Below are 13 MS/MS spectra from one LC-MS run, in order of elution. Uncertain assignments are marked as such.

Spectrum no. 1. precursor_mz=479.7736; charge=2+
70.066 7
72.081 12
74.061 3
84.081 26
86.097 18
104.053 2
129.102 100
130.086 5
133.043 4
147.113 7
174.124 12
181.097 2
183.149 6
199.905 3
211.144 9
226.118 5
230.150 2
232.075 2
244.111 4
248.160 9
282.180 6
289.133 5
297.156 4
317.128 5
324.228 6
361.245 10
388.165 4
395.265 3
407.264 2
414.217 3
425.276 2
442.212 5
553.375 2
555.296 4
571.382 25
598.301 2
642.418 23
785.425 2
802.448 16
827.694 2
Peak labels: 147.113 [y1 +K]; 248.160 [y2 +T]; 361.245 [y3 +I]; 571.382 [y5 +PI]; 642.418 [y6 +A]; 802.448 [y7 +C[Carbamidomethyl]]; 317.128 [b2 +[Carbamidomethyl]-VC[Carbamidomethyl]]; 388.165 [b3 +A]; 598.301 [b5 +PI]; 130.086 [y1-NH3]; 230.150 [y2-H2O]; 553.375 [y5-H2O]; 785.425 [y7-NH3]; 129.102 [a1]; 289.133 [a2]; 183.149 [int PI-CO]; 211.144 [int PI]; 232.075 [int C[Carbamidomethyl]A]; 282.180 [int API]; 324.228 [int PII]; 395.265 [int APII]; 425.276 [int PIIT]; 442.212 [int C[Carbamidomethyl]API]; 70.066 [immonium P]; 72.081 [immonium V]; 74.061 [immonium T]; 84.081 [immonium K-NH3]; 86.097 [immonium L/I]; 133.043 [immonium C(cam)]
ID: [Carbamidomethyl]-VC[Carbamidomethyl]APIITK, probable
Mods: carbamidomethylation on the N-terminus and carbamidomethylation on C2
Elemental formula: C42H75N11O12S
Residues the ladder does not order: P4-I5

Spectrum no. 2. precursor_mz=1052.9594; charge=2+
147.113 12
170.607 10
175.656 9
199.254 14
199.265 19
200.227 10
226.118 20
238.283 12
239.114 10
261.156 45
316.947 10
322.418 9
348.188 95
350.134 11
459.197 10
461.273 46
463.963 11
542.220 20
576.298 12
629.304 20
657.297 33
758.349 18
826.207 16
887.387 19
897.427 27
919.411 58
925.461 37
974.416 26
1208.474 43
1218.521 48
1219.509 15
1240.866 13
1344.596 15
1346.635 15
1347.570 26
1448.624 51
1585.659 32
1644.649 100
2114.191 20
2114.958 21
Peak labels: 147.113 [y1 +K]; 261.156 [y2 +N]; 348.188 [y3 +S]; 461.273 [y4 +I]; 576.298 [y5 +D]; 897.427 [y8 +GTY]; 1218.521 [y11 +SPD[Cation:Na]]; 1347.570 [y12 +E]; 1448.624 [y13 +T]; 1585.659 [y14 +H]; 657.297 [b6]; 758.349 [b7 +T]; 887.387 [b8 +E]; 974.416 [b9 +S]; 1208.474 [b11 +PD[Cation:Na]]; 1644.649 [b15]; 629.304 [a6]; 239.114 [int HT]; 350.134 [int YGE]
ID: GLYGEHTESPDGTYDISNK with a sodium ion in place of a proton (+21.982 Da) (unlocalised), probable

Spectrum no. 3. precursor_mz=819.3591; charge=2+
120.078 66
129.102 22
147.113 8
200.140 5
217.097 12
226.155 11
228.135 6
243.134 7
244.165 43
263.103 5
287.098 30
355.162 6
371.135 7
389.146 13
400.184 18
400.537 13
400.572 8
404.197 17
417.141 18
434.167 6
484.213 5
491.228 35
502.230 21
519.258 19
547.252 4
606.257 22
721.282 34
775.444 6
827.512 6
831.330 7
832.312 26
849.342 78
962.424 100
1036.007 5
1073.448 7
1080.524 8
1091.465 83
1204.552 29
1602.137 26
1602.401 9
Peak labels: 147.113 [y1 +K]; 244.165 [y2 +P]; 404.197 [y3 +C[Carbamidomethyl]]; 491.228 [y4 +S]; 606.257 [y5 +D]; 721.282 [y6 +D]; 849.342 [y7 +Q]; 962.424 [y8 +I]; 1091.465 [y9 +E]; 1204.552 [y10 +L]; 263.103 [b2 +FN[Deamidated]]; 434.167 [b4 +GN]; 547.252 [b5 +L]; 129.102 [y1-H2O]; 226.155 [y2-H2O]; 831.330 [y7-H2O]; 832.312 [y7-NH3]; 1073.448 [y9-H2O]; 417.141 [b4-NH3]; 519.258 [a5]; 200.140 [int NL-CO]; 228.135 [int NL]; 243.134 [int LE]; 287.098 [int N[Deamidated]GN]; 400.184 [int N[Deamidated]GNL]; 120.078 [immonium F]
ID: FN[Deamidated]GNLEIQDDSC[Carbamidomethyl]PK, confident
Mods: deamidation on N2 and carbamidomethylation on C12
Elemental formula: C68H104N18O27S
Residues the ladder does not order: F1-N2, G3-N4

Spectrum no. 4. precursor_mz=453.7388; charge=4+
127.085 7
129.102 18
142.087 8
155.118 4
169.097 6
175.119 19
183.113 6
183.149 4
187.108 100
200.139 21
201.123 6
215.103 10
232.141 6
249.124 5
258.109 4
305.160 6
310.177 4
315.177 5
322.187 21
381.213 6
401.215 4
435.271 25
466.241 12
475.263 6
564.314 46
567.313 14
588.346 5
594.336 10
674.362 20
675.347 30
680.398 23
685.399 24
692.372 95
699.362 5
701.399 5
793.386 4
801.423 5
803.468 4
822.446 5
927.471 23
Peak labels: 175.119 [y1 +R]; 322.187 [y2 +F]; 466.241 [y4 +SG]; 594.336 [y5 +K]; 822.446 [y7 +DI]; 305.160 [y2-NH3]; 567.313 [b5-NH3]
ID: KVEVQEFEDIKSGFR as its M+1 isotope, probable
Mods: none
Elemental formula: C81H127N21O26
Residues the ladder does not order: K1-E8, D9-I10, S12-G13

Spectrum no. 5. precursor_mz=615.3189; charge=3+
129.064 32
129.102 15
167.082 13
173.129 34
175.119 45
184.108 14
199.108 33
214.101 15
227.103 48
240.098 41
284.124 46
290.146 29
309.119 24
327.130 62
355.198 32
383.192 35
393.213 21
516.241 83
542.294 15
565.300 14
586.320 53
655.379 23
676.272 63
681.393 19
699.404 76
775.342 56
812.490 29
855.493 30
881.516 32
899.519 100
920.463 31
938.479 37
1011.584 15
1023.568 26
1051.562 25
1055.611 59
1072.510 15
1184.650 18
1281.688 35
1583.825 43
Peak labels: 175.119 [y1 +R]; 290.146 [y2 +D]; 516.241 [y4 +PE]; 676.272 [y5 +C[Carbamidomethyl]]; 775.342 [y6 +V]; 1072.510 [y9 +PSI]; 1583.825 [y13]; 938.479 [b8-NH3]; 1051.562 [b9-NH3]
ID: QMILREPSIVC[Carbamidomethyl]PEDR as its M+1 isotope, probable
Mods: carbamidomethylation on C11
Elemental formula: C77H131N23O25S2
Residues the ladder does not order: Q1-M2, I3-E6, P7-I9, P12-E13

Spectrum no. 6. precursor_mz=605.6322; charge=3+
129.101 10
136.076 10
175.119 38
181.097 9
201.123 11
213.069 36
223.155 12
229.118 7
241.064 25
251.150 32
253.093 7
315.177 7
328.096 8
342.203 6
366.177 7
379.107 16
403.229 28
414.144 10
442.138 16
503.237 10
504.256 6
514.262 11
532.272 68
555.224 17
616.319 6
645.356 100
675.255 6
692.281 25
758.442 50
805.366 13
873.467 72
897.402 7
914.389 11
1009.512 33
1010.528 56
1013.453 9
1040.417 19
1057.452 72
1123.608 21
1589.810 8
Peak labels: 175.119 [y1 +R]; 403.229 [y3 +VE]; 532.272 [y4 +E]; 645.356 [y5 +I]; 758.442 [y6 +I]; 873.467 [y7 +D]; 1010.528 [y8 +H]; 1123.608 [y9 +L]; 241.064 [b2 +C[Pyro-carbamidomethyl]P]; 328.096 [b3 +S]; 442.138 [b4 +N]; 555.224 [b5 +L]; 692.281 [b6 +H]; 805.366 [b7 +L]; 1057.452 [b9 +HD]; 514.262 [y4-H2O]; 675.255 [b6-NH3]; 1040.417 [b9-NH3]; 213.069 [a2]; 414.144 [a4]; 201.123 [int DI-CO]; 223.155 [int LH-CO]; 229.118 [int DI]; 251.150 [int LH]; 253.093 [int HD]; 342.203 [int DII]; 366.177 [int LHD]; 503.237 [int HLHD]
ID: C[Pyro-carbamidomethyl]PSNLHLHDIIEVER, likely

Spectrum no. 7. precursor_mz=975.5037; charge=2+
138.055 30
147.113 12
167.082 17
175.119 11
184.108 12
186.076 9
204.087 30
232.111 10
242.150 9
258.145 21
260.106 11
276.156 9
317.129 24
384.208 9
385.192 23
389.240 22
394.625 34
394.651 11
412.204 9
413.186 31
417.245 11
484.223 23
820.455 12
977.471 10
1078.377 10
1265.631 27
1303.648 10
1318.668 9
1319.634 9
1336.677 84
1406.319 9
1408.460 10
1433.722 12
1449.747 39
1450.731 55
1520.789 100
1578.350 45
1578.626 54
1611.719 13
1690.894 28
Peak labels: 147.113 [y1 +K]; 276.156 [y2 +E]; 389.240 [y3 +L]; 1265.631 [y11]; 1336.677 [y12 +A]; 1449.747 [y13 +L]; 1520.789 [y14 +A]; 1690.894 [y16 +GI]; 260.106 [b2 +QM]; 317.129 [b3 +G]; 1433.722 [b14]; 258.145 [y2-H2O]; 1318.668 [y12-H2O]; 1319.634 [y12-NH3]; 412.204 [b4-H2O]; 413.186 [b4-NH3]; 484.223 [b5-NH3]; 232.111 [a2]; 242.150 [int QL]
ID: QMGIALATTNEPLAQLEK + a sodium ion in place of a proton (+21.982 Da) (site open), probable

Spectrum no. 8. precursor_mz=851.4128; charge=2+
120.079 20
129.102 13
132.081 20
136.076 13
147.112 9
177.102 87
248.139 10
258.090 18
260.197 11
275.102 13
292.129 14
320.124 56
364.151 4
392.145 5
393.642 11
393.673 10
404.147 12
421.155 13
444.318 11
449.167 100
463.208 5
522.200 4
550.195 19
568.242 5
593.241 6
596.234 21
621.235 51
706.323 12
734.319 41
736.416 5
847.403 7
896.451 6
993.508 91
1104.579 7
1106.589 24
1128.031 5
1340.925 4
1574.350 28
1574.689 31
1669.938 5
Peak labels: 147.112 [y1 +K]; 260.197 [y2 +L]; 444.318 [y4 +AI]; 736.416 [y6 +YE]; 896.451 [y7 +C[Carbamidomethyl]]; 993.508 [y8 +P]; 1106.589 [y9 +L]; 320.124 [b2 +[Carbamidomethyl]-FD]; 449.167 [b3 +E]; 596.234 [b4 +F]; 129.102 [y1-H2O]; 177.102 [a1]; 292.129 [a2]; 568.242 [a4]; 258.090 [int PC[Carbamidomethyl]]; 364.151 [int YEA]; 392.145 [int DEF]; 421.155 [int PC[Carbamidomethyl]Y]; 550.195 [int PC[Carbamidomethyl]YE]; 621.235 [int PC[Carbamidomethyl]YEA]; 734.319 [int PC[Carbamidomethyl]YEAI]; 120.079 [immonium F]; 136.076 [immonium Y]
ID: [Carbamidomethyl]-FDEFLPC[Carbamidomethyl]YEAILK, likely

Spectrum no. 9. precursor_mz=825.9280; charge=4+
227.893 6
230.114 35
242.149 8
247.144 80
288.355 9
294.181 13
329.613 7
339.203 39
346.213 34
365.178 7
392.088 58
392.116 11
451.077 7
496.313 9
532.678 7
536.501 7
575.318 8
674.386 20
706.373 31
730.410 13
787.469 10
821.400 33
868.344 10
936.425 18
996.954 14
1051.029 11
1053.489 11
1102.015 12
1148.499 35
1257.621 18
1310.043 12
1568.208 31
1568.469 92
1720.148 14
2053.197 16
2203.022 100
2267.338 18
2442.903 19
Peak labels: 706.373 [y6]; 821.400 [y7 +D]; 936.425 [y8 +D]; 1148.499 [y10 +PD]; 996.954 [y17(2+)]; 1053.489 [y18(2+) +L]; 2203.022 [y19 +P]; 1102.015 [y19(2+)]; 247.144 [b2 +VF]; 346.213 [b3 +V]; 674.386 [b7]; 787.469 [b8 +L]; 230.114 [int SAA]
ID: VFVVSAALPTLPLQ[Deamidated]IEDAMRPDDDETTLSR, probable
Mods: deamidation on Q14
Elemental formula: C144H234N36O50S
Residues the ladder does not order: V1-F2, V4-A7, P9-L11, Q14-R20, P21-D22, E25-R30

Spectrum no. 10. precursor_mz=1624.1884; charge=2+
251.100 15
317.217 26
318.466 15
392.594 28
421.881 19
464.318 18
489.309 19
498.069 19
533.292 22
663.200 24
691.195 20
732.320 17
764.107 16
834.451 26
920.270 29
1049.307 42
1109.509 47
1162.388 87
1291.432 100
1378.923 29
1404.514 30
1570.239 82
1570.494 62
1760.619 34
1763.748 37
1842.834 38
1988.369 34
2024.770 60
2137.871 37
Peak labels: 317.217 [y3 +LGK]; 533.292 [y5 +SE]; 834.451 [y8 +TSL]; 1109.509 [y10 +C[Carbamidomethyl]D]; 691.195 [b5]; 920.270 [b8 +GGD]; 1049.307 [b9 +E]; 1162.388 [b10 +I]; 1291.432 [b11 +E]; 1404.514 [b12 +L]; 663.200 [a5]
ID: C[Pyro-carbamidomethyl]YC[Carbamidomethyl]SHGGDEIELTEYEVLC[Carbamidomethyl]DTSLSELGK, unlikely

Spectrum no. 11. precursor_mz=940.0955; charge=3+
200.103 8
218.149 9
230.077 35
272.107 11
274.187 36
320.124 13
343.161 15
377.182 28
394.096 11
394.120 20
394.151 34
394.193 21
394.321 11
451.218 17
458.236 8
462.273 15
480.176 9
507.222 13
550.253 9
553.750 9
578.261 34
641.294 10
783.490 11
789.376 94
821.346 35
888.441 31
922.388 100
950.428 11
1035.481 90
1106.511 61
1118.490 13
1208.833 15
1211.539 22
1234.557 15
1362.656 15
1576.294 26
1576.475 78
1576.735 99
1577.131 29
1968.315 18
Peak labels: 218.149 [y2 +AK]; 507.222 [y4 +C[Carbamidomethyl]E]; 578.261 [y5 +A]; 821.346 [y7 +NE]; 922.388 [y8 +T]; 1035.481 [y9 +I]; 1106.511 [y10 +A]; 553.750 [y10(2+)]; 1234.557 [y11 +Q]; 230.077 [b3 +DGG]; 343.161 [b4 +L]
ID: DGGLESMELQGTM[Oxidation]FAQAITNEAC[Carbamidomethyl]EAK as its M+1 isotope, possible; else DGGLESM[Oxidation]ELQGTMFAQAITNEAC[Carbamidomethyl]EAK as its M+1 isotope, possible

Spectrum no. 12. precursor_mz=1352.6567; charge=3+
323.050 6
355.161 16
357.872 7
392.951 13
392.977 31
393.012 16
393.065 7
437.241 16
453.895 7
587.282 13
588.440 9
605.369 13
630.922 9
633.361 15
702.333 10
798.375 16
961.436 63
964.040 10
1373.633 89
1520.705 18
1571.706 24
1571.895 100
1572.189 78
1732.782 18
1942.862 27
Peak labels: 587.282 [y5]; 798.375 [y7 +PN]; 961.436 [y8 +Y]; 1373.633 [y12]; 1520.705 [y13 +F]; 1732.782 [y15 +PD]; 355.161 [int PEQ]; 437.241 [int PPLE]; 633.361 [int PPLEPV]
ID: TLVSC[Carbamidomethyl]FGFPPLEPVPEQITPNPDFPTVN[Deamidated]YPNPEEGR, possible

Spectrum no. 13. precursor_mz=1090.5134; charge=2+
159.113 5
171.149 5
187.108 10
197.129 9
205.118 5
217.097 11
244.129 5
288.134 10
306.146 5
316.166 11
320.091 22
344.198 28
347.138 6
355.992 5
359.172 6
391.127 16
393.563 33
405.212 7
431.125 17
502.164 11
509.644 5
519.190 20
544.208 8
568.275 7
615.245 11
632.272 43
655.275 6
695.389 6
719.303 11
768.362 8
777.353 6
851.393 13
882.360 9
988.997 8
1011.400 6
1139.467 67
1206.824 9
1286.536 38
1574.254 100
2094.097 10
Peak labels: 205.118 [y2 +VS]; 320.091 [b3 +N[Deamidated]GM[Oxidation]]; 391.127 [b4 +A]; 519.190 [b5 +Q]; 632.272 [b6 +L]; 719.303 [b7 +S]; 882.360 [b8 +Y]; 1011.400 [b9 +E]; 1139.467 [b10 +Q]; 1286.536 [b11 +F]; 187.108 [y2-H2O]; 502.164 [b5-NH3]; 568.275 [b6-CH4SO]; 615.245 [b6-NH3]; 244.129 [int TAA]; 288.134 [int AFS-H2O]; 306.146 [int AFS]; 347.138 [int M[Oxidation]AQ]; 405.212 [int AFSV]
ID: N[Deamidated]GM[Oxidation]AQLSYEQFLTAAFSVVS, probable
Mods: deamidation on N1 and oxidation on M3
Elemental formula: C97H146N22O33S
Residues the ladder does not order: N1-M3, L12-V18, V19-S20

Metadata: The sample originates from Schistosoma mansoni. Sample details: material: esophageal fragment; time: adult, 45 days after mouse infection. The digestion used trypsin.